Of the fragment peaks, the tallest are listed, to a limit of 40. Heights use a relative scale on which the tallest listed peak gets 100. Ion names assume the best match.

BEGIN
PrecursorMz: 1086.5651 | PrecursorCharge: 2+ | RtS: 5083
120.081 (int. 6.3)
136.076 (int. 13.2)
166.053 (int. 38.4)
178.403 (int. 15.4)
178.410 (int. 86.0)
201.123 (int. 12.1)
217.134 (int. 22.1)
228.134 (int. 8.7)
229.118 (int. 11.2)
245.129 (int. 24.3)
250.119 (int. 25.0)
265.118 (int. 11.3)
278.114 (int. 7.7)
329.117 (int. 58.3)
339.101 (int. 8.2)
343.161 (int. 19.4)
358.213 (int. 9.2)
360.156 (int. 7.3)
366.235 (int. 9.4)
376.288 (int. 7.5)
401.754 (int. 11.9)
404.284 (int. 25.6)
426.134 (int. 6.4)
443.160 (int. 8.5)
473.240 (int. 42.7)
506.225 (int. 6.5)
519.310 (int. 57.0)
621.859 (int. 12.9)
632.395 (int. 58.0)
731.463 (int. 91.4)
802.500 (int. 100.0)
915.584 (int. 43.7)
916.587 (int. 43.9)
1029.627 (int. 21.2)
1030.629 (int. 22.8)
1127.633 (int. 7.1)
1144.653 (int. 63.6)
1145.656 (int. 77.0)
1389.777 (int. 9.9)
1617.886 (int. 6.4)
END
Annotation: 166.05 [y1] | 329.12 [y2] | 443.16 [y3] | 404.28 [b1] | 519.31 [b2] | 632.40 [b3] | 731.46 [b4] | 802.50 [b5] | 915.58 [b6] | 1029.63 [b7] | 1144.65 [b8] | 265.12 [y2-64] | 426.13 [y3-17] | 1127.63 [b8-17] | 376.29 [a1] | 201.12 [int. DI-28] | 217.13 [int. PF-28] | 228.13 [int. IN] | 229.12 [int. DI] | 245.13 [int. PF] | 250.12 [int. NY-28] | 278.11 [int. NY] | 343.16 [int. IND] | 358.21 [int. PFI] | 360.16 [int. DPF] | 473.24 [int. DPFI] | 506.23 [int. DLNY] | 120.08 [immonium F] | 136.08 [immonium Y] | 916.59 [b6 iso1] | 1030.63 [b7 iso1] | 1145.66 [b8 iso1]
Interpretation: [TMTpro]-VDIVAINDPFIDLNYM[Oxidation]
Match confidence: 0.99
Mods: a TMTpro tag on the N-terminus and oxidation on M16 | Monoisotopic mass: 2171.1145 Da | Species: Homo sapiens | Peptide ends: one end was not made by the enzyme | Order not shown by the fragments: P9-L13

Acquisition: Species: Homo sapiens. Experimental condition: strain: HCT116; material: cell lysate; extract: soluble fraction after 48-58 °C heat gradient; multiplexed treatments: water control, O-acetyl-ADP-ribose, ADP-ribose, nicotinamide, NAD, AMP (1 mM each). The digesting enzyme was trypsin. These are HCD spectra acquired on Orbitrap Fusion Lumos.